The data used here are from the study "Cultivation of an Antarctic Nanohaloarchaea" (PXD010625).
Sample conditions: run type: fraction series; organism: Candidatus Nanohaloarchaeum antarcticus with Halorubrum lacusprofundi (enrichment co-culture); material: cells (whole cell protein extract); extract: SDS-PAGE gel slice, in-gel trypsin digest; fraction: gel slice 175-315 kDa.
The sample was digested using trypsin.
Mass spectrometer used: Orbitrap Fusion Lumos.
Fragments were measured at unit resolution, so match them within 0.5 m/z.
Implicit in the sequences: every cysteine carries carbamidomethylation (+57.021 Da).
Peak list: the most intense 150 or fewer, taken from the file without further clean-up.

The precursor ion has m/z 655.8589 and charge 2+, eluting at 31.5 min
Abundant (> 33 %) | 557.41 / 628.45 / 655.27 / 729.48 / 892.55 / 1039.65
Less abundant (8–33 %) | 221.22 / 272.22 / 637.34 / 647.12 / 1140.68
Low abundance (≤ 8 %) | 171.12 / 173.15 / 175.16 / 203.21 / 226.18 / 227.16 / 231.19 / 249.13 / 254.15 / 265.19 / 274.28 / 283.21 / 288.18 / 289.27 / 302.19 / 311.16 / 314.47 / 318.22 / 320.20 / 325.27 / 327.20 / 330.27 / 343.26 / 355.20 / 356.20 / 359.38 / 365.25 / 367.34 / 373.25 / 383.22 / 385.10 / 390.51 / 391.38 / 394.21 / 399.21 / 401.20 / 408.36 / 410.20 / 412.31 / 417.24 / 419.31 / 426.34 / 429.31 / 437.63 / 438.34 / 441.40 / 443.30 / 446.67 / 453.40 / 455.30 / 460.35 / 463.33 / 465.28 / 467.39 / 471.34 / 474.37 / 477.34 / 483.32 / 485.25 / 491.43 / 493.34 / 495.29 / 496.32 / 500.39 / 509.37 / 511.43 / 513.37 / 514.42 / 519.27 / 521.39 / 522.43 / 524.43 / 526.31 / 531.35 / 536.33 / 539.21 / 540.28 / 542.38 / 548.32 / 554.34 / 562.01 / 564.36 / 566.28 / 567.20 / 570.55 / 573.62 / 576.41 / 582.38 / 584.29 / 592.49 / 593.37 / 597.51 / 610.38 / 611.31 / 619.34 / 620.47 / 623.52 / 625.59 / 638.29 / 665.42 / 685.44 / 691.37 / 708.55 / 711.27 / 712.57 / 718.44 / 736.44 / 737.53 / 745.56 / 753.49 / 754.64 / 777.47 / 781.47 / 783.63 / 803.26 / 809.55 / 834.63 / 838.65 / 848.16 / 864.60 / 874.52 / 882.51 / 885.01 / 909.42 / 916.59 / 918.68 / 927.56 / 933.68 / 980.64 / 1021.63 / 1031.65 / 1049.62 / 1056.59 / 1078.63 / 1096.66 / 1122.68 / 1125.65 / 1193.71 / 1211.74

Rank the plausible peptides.
  VATFYTAPTAIR, confident

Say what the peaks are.
175.16 y1, 557.41 y5, 628.45 y6, 729.48 y7, 892.55 y8, 1039.65 y9, 1140.68 y10, 1211.74 y11, 171.12 b2, 272.22 b3, 419.31 b4, 540.28 y5-NH3, 610.38 y6-H2O, 874.52 y8-H2O, 1122.68 y10-H2O, 254.15 b3-H2O, 401.20 b4-H2O, 564.36 b5-H2O, 665.42 b6-H2O, 736.44 b7-H2O, 391.38 a4, 554.34 a5, 647.12 prec-H2O^2, 737.53 b7-H2O isotope

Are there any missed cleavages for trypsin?
No.

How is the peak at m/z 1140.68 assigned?
The signal at m/z 1140.68 corresponds to y10, namely the last 10 residues (TFYTAPTAIR), charge 1+.

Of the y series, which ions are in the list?
y1, y5, y6, y7, y8, y9, y10 and y11.

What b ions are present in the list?
b2, b3 and b4.